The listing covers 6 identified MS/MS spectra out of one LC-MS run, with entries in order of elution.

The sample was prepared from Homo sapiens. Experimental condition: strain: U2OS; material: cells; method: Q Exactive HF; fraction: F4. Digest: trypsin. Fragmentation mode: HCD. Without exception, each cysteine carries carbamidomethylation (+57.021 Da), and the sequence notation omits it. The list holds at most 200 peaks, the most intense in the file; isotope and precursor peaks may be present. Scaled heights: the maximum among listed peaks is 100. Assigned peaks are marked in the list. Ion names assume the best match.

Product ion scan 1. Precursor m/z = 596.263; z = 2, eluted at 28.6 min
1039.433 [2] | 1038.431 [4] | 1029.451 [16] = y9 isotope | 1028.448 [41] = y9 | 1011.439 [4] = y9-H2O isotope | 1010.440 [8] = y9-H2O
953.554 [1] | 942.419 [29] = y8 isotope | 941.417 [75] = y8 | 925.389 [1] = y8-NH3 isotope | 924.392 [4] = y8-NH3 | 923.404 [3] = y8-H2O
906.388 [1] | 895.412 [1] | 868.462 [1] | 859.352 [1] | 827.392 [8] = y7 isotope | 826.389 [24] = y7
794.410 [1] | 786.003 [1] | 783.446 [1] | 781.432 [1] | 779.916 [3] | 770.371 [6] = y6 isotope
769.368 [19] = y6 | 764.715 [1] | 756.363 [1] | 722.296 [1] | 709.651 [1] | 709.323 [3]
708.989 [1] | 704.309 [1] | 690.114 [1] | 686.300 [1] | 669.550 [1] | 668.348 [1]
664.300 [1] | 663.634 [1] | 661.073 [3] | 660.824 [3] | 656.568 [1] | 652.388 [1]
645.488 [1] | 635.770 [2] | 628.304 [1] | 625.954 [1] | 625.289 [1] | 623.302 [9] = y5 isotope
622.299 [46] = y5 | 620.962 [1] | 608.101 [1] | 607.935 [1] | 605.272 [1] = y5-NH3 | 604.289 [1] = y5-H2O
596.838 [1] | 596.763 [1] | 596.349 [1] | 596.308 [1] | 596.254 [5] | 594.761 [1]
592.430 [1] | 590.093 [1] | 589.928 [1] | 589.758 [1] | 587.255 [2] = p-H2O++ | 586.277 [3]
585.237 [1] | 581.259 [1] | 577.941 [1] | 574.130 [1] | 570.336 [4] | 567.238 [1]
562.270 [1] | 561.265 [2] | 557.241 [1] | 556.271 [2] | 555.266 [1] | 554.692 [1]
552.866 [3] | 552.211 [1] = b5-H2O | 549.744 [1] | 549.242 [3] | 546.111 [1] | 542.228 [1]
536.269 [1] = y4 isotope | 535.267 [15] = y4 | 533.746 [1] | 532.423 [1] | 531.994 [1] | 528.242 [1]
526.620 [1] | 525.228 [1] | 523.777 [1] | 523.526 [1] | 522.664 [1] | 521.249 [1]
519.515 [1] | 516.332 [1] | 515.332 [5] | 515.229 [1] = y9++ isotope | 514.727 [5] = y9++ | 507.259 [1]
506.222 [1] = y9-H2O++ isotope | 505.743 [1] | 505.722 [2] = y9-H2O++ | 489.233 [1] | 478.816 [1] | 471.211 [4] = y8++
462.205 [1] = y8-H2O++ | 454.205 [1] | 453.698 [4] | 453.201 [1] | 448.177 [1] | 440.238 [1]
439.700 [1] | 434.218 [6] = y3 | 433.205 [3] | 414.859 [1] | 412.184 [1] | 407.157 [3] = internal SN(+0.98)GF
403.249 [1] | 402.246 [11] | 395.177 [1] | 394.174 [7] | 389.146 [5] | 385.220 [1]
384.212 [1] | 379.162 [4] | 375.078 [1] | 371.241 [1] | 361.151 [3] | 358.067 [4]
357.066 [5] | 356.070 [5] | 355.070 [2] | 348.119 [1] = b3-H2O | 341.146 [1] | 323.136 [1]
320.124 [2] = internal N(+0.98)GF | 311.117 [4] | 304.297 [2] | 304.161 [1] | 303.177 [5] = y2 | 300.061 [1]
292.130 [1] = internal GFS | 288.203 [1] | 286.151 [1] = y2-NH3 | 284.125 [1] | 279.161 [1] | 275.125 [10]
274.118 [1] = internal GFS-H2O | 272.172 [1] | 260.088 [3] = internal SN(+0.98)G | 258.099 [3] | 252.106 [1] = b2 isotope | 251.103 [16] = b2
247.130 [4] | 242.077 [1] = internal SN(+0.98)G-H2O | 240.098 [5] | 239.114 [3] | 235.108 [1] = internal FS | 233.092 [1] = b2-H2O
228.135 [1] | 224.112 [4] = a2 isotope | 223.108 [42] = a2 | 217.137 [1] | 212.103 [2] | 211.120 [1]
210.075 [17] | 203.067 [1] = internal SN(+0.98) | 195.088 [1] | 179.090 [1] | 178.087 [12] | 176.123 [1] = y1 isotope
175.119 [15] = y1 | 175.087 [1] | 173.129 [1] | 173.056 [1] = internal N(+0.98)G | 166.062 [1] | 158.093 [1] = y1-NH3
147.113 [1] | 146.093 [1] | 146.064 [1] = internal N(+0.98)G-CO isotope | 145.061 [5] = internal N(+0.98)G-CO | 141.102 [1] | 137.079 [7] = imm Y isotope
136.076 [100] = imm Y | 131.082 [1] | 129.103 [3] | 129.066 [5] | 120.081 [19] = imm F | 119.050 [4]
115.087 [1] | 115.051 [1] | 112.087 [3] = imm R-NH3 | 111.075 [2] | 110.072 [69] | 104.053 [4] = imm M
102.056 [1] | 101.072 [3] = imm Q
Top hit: YSN(+0.98)GFSTMQR (confidence 99%)
Elemental formula: C50H74N14O18S | Explained intensity: 62% | Protein match: Protein FAM53B (FAM53B, Q14153) | Residues: 155-164

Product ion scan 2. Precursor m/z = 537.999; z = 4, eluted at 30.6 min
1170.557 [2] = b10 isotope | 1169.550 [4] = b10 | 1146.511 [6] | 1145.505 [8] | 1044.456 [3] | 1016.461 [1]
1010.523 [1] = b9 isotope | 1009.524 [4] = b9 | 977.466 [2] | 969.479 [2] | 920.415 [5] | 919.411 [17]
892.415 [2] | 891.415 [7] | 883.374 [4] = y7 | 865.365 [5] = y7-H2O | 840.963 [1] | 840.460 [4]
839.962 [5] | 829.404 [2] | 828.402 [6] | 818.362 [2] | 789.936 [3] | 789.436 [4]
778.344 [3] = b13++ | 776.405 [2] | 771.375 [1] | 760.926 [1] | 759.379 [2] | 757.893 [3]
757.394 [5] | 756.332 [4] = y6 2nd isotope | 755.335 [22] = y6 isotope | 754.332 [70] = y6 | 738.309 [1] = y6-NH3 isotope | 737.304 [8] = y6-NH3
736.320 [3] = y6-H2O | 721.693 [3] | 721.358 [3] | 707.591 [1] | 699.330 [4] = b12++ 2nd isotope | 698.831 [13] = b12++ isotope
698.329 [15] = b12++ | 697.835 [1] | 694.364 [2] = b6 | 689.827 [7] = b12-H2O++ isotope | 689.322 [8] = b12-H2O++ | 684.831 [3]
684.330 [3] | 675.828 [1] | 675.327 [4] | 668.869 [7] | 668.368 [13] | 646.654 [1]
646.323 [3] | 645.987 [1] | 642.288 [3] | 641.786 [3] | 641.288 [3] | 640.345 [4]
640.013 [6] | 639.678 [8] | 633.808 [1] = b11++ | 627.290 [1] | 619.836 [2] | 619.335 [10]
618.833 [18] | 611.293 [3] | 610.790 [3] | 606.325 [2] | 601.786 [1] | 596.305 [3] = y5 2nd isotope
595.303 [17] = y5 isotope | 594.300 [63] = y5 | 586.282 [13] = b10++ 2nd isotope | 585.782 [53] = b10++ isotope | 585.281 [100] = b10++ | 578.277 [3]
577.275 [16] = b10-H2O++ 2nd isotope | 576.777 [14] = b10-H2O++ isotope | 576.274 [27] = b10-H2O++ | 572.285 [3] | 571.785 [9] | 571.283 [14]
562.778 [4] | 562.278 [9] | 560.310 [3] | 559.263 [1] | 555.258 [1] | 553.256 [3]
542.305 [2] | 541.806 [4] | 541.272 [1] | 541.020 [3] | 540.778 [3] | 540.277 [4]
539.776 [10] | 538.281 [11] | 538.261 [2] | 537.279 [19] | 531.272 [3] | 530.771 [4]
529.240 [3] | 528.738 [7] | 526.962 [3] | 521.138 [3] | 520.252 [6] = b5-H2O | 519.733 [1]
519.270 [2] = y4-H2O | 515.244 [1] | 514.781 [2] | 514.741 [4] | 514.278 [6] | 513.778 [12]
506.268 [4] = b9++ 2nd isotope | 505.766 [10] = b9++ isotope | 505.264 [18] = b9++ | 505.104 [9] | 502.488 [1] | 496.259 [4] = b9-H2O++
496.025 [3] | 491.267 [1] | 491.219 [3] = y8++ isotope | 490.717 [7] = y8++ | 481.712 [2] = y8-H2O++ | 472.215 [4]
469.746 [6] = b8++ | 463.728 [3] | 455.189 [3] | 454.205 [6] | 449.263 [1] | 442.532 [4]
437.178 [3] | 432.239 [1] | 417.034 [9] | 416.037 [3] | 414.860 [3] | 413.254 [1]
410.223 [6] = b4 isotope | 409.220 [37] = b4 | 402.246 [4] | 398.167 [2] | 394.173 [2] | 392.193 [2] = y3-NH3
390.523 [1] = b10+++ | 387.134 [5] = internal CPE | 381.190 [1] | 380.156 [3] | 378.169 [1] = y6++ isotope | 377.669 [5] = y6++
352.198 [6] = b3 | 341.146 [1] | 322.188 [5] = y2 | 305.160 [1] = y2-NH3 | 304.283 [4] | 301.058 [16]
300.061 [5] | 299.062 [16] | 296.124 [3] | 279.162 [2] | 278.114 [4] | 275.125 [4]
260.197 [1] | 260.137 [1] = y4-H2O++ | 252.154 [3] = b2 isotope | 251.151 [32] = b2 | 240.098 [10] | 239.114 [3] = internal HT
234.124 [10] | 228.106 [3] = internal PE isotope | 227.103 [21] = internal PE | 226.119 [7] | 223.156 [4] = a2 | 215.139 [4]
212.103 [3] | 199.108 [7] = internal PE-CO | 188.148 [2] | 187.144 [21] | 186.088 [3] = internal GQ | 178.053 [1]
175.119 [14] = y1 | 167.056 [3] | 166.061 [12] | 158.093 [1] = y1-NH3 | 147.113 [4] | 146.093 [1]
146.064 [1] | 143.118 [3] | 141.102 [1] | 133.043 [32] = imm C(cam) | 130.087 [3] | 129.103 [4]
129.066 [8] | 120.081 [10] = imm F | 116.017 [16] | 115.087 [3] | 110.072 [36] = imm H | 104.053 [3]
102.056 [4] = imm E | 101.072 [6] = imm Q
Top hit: IHTGERPFACPECGQSFR (confidence 99%)
Elemental formula: C91H137N29O28S2 | Explained intensity: 57% | Protein match: Myeloid zinc finger 1 (MZF1, P28698) | Residues: 646-663

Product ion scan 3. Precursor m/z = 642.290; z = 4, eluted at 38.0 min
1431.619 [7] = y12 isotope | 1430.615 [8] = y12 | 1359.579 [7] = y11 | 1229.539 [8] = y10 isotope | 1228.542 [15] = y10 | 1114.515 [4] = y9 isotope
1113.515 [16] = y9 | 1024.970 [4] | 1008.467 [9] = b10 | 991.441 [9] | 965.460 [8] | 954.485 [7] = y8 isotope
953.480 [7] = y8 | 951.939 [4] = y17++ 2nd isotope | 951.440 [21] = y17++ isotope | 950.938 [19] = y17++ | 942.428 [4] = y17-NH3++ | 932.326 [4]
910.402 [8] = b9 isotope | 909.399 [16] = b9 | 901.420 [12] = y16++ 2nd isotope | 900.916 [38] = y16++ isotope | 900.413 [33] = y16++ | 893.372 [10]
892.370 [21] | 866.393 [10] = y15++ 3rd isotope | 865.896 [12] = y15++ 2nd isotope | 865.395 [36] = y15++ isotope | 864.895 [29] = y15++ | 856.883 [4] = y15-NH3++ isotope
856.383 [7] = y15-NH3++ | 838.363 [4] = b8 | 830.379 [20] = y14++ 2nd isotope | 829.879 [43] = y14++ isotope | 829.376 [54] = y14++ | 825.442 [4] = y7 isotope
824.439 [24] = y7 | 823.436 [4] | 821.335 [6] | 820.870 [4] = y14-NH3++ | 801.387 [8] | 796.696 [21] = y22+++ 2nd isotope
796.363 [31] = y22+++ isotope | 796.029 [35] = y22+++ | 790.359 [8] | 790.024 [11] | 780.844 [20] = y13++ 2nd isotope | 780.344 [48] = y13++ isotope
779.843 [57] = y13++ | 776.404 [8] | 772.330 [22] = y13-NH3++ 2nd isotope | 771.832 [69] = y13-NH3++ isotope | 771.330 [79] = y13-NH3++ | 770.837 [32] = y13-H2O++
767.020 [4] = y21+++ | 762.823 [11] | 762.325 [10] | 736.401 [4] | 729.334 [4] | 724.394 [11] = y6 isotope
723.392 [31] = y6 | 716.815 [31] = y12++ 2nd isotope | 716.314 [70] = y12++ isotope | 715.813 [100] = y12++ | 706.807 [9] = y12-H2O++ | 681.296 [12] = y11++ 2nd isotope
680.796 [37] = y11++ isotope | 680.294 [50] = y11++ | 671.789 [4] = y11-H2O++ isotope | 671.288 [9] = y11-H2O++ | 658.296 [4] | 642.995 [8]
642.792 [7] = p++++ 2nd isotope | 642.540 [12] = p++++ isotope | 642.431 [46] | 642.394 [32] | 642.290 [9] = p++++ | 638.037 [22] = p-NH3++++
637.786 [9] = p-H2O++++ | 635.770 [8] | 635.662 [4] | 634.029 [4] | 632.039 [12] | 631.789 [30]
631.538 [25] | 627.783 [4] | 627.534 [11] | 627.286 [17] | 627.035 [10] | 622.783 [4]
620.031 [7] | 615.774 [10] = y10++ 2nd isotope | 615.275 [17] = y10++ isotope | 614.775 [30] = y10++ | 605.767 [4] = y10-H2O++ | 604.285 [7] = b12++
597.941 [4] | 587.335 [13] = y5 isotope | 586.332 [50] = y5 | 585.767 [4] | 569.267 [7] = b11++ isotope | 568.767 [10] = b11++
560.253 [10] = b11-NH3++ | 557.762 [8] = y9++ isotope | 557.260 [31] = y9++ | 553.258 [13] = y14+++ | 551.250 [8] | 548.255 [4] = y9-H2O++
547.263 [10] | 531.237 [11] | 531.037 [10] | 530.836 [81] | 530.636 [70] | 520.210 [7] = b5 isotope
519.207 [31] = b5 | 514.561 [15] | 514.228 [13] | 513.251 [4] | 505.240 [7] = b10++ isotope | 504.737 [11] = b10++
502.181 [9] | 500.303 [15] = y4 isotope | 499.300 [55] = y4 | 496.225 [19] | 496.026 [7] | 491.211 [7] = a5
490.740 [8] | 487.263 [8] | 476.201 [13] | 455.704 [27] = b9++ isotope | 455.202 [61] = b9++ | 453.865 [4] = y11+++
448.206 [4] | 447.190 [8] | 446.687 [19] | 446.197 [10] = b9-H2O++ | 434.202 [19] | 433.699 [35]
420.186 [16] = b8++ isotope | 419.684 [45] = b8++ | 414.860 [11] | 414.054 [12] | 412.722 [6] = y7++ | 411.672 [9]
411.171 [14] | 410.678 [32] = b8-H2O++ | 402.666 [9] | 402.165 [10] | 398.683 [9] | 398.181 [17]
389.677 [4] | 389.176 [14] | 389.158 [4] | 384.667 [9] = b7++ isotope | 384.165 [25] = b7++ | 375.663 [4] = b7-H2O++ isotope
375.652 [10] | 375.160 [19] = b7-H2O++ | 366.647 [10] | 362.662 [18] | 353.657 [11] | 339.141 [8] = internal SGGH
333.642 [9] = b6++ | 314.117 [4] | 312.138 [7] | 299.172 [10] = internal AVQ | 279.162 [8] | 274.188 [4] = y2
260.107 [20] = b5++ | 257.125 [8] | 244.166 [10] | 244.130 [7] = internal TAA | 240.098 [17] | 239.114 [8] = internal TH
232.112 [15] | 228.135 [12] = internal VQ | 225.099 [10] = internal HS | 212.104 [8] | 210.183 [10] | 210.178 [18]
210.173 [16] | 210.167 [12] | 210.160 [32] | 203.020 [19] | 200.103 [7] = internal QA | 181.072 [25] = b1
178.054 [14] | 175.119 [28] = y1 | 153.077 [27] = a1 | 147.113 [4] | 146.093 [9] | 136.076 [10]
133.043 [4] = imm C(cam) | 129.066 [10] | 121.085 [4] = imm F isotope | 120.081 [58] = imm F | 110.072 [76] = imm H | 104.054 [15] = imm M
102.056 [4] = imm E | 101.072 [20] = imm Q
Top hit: (+43.01)-HSGGHFTAAVQAMDCETHSPQVR (confidence 99%)
Elemental formula: C105H160N36O36S2 | Explained intensity: 67% | Protein match: Dual specificity tyrosine-phosphorylation-regulated kinase 1A (DYRK1A, Q13627) | Residues: 537-559

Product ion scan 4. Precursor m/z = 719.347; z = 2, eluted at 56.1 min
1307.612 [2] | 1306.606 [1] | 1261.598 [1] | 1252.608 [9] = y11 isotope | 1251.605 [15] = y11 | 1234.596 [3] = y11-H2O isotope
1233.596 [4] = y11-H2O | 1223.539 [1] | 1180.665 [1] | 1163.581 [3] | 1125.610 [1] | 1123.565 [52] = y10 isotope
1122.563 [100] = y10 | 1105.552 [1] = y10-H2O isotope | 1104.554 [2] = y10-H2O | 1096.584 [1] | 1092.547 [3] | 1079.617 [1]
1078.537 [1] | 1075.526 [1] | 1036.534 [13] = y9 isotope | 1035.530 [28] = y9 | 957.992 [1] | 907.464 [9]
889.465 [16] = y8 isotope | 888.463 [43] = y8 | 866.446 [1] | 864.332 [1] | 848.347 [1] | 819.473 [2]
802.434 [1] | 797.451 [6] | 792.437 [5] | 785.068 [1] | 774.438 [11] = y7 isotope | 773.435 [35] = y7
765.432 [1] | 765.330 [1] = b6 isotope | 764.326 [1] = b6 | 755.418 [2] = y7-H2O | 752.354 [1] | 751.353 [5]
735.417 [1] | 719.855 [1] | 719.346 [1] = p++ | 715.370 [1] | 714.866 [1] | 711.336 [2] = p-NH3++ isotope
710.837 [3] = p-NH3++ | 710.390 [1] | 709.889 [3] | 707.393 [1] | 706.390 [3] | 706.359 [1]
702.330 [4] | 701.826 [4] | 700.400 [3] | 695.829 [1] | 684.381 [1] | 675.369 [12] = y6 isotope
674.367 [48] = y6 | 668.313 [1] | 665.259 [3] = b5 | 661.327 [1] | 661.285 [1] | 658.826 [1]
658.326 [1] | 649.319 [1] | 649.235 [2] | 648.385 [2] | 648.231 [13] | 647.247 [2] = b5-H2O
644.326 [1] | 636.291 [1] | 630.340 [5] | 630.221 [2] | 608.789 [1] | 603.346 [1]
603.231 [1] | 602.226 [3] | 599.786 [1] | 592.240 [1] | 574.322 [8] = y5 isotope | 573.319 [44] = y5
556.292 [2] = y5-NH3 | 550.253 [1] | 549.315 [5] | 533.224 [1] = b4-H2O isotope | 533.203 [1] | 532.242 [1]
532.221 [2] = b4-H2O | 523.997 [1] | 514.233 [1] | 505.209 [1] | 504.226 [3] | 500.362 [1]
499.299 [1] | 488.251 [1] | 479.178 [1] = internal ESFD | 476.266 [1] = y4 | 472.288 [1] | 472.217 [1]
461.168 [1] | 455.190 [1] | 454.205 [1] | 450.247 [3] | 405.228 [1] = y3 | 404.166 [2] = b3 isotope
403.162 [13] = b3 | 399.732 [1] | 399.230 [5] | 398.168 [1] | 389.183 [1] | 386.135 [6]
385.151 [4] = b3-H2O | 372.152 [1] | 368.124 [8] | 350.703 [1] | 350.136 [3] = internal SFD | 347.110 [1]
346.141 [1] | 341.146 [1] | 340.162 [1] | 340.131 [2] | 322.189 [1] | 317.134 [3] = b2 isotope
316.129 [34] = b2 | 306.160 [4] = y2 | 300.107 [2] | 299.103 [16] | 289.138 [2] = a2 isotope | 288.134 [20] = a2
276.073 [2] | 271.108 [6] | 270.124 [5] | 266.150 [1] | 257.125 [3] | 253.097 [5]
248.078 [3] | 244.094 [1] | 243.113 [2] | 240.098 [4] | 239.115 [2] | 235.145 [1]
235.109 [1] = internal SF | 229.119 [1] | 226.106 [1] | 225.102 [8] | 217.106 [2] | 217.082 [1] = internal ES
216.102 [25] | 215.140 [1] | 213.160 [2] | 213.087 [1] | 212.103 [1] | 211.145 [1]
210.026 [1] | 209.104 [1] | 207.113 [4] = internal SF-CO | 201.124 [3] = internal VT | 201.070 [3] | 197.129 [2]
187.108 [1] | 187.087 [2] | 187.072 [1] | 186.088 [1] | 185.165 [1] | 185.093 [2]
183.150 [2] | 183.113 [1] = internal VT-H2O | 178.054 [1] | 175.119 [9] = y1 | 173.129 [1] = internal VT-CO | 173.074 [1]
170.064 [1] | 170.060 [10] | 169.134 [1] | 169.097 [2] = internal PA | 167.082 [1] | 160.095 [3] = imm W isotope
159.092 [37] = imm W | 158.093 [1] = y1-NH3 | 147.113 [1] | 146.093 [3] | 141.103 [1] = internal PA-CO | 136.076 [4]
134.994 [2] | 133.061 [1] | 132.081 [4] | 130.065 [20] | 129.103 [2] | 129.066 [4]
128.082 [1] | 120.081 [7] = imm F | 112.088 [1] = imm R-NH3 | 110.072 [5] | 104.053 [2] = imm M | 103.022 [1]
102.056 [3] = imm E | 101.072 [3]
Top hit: WESFDVTPAVMR (confidence 99%)
Elemental formula: C65H96N16O19S | Explained intensity: 65% | Protein match: Bone morphogenetic protein 2 (BMP2, P12643) | Residues: 204-215

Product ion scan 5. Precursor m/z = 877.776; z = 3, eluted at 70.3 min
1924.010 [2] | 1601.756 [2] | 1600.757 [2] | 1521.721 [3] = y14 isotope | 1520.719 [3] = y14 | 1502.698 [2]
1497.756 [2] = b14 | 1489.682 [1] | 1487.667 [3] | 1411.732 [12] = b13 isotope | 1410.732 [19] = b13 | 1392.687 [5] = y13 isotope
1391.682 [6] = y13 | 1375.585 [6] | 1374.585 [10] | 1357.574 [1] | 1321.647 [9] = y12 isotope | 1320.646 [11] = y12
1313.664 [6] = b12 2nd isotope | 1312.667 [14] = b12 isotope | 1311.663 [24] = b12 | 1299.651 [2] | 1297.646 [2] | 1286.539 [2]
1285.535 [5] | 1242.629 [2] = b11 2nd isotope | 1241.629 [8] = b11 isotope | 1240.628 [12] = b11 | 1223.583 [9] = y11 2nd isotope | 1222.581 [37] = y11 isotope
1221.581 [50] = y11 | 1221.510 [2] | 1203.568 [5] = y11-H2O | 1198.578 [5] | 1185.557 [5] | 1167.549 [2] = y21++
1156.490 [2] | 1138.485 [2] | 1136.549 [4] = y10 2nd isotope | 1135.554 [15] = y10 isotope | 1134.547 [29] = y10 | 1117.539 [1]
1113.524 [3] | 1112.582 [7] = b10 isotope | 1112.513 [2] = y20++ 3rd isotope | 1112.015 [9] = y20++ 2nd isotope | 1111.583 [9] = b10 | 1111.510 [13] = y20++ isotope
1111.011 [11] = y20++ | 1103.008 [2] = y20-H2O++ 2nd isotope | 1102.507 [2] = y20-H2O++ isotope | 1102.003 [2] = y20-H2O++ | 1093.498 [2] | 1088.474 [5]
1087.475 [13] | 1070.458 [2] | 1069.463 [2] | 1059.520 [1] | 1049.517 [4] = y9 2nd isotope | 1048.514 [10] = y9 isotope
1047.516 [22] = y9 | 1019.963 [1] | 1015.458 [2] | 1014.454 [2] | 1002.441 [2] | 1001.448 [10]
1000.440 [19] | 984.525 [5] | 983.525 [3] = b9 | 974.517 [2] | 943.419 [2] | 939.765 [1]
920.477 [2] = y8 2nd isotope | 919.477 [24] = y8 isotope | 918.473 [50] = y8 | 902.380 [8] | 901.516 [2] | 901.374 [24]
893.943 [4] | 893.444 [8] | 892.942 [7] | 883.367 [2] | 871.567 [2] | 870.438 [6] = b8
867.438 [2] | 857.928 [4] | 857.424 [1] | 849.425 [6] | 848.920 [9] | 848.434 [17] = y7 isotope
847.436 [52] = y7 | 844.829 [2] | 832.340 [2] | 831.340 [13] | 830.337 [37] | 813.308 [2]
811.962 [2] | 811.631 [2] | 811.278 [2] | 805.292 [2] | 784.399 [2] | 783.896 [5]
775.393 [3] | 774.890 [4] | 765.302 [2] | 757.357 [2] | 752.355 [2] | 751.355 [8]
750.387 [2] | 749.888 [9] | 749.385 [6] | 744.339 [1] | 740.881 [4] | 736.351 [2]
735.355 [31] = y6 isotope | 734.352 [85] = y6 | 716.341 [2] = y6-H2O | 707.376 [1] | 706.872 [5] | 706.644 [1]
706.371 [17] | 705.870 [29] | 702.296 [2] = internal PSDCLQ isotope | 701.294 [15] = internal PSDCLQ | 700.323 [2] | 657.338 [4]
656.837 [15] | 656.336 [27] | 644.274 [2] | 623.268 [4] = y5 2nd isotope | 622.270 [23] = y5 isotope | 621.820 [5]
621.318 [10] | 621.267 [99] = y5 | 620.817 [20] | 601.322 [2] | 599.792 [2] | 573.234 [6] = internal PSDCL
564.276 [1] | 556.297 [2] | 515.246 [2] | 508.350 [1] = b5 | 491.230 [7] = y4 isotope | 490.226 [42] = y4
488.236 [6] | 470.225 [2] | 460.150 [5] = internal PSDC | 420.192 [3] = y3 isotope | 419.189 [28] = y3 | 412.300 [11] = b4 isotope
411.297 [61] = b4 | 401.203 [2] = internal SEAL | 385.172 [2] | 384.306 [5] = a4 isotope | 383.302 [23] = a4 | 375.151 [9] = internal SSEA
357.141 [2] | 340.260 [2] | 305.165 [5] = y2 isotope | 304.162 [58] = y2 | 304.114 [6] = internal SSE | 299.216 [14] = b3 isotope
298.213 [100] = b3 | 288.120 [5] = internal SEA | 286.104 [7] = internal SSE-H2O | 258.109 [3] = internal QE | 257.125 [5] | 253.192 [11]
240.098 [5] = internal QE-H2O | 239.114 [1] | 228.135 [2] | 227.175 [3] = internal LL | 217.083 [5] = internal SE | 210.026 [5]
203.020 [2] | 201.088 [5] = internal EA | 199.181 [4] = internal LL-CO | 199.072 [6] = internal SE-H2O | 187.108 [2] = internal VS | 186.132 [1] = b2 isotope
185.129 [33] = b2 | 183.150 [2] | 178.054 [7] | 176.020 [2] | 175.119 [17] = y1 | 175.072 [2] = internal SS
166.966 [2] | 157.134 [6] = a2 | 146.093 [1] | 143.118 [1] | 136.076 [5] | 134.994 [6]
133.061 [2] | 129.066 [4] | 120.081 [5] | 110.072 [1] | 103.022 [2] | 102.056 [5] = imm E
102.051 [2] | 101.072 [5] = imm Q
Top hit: LALLPSDCLQEAVSSEALLMADER (confidence 99%)
Elemental formula: C111H187N29O40S2 | Explained intensity: 70% | Protein match: Kelch-like protein 25 (KLHL25, Q9H0H3) | Residues: 238-261

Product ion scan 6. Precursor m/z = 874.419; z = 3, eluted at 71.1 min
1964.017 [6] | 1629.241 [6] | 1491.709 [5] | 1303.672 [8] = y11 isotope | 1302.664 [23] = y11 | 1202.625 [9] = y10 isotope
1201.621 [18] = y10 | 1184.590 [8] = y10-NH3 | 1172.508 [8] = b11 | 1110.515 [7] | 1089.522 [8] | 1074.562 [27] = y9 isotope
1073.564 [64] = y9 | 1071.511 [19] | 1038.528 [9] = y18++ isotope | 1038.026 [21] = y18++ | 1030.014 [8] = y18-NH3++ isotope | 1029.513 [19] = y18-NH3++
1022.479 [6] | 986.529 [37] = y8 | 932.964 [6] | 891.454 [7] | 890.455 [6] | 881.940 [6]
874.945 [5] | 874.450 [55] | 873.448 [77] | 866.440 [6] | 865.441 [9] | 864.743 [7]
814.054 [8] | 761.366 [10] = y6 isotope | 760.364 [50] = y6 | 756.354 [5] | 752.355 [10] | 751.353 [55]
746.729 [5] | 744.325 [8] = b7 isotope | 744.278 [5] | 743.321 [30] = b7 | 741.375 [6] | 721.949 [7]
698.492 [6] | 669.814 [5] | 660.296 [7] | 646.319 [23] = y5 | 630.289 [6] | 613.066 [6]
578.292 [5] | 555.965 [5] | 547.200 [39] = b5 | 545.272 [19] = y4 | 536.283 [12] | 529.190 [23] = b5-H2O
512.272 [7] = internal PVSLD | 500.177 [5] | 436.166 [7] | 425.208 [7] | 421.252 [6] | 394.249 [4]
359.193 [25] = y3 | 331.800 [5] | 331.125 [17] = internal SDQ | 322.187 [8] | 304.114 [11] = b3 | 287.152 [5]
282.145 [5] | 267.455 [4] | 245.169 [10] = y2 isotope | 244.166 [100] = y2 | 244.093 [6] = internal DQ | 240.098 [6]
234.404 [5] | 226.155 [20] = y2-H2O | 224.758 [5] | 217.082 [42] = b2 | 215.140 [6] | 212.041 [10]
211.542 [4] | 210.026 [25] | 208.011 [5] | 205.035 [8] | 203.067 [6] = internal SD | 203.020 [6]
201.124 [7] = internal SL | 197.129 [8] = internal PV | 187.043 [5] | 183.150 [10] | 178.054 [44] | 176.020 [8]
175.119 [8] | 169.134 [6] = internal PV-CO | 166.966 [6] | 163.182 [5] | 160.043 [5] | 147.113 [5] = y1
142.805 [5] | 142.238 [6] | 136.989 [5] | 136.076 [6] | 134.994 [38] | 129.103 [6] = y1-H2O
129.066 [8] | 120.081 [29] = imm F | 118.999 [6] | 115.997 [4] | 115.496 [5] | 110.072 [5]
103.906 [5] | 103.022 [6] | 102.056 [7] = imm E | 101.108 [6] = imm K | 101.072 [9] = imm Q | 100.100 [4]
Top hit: SESDQPVSLDNFTQSLLNTWDPK (confidence 99%)
Elemental formula: C114H173N29O42 | Explained intensity: 52% | Protein match: Nuclear receptor-interacting protein 1 (NRIP1, P48552) | Residues: 452-474